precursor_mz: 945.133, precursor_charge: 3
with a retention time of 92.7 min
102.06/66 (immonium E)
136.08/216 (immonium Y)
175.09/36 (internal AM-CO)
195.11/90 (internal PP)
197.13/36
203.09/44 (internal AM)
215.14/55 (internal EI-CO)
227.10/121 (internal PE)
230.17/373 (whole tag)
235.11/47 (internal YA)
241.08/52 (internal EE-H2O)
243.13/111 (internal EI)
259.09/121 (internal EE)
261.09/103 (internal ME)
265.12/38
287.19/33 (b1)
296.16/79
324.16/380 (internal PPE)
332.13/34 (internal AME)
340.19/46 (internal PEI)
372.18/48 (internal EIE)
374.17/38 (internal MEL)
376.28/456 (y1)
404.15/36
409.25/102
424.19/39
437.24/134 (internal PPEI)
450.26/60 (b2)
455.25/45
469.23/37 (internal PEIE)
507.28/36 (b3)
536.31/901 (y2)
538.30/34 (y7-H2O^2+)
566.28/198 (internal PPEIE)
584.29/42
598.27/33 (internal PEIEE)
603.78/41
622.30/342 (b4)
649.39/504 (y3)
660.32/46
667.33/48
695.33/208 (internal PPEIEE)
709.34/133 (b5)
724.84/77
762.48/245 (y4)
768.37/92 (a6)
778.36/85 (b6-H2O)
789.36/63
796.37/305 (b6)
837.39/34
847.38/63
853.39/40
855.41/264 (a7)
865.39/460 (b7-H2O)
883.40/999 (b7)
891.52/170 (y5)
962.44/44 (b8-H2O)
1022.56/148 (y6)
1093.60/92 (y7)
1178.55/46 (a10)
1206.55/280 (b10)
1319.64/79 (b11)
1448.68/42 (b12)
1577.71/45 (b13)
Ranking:
#1 [TMT6plex]-GYGDSSSPPEIEEYAMELLC[Carbamidomethyl]K[TMT6plex] (near certain, 99%)
PTMs: a TMT 6/10/11-plex tag on the N-terminus, carbamidomethylation on C20 and a TMT 6/10/11-plex tag on K21
Source protein: Bifunctional epoxide hydrolase 2 (Ephx2, P34914)
Position in protein: 293-313
Organism: Mus musculus
Order taken from the database: P8-E10

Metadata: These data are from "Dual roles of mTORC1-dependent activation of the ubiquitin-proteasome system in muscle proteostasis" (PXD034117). The analysed material came from Mus musculus. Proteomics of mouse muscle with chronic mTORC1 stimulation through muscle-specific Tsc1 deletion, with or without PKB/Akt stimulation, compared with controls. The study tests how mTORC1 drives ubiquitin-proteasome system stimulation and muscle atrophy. Sample conditions: material: skeletal muscle. Peptides were produced with trypsin as the protease. For these measurements the instrument was Q Exactive HF.